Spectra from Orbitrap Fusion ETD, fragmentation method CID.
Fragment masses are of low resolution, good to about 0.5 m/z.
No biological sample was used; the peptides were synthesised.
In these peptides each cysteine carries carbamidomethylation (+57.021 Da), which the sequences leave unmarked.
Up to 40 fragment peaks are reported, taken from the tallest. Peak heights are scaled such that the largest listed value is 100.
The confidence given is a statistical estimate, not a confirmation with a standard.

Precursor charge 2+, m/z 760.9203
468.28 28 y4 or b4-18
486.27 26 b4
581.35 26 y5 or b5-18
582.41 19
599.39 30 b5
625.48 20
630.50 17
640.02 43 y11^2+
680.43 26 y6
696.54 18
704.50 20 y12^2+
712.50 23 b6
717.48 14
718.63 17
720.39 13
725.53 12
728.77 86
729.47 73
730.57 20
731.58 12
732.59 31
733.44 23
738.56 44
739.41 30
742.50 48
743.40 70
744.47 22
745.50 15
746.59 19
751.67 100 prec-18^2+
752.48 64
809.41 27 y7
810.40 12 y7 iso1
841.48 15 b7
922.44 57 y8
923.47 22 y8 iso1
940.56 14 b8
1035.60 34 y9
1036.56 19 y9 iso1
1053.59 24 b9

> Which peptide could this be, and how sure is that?
IEDKILEVLSM[Oxidation]SK
Confidence: very high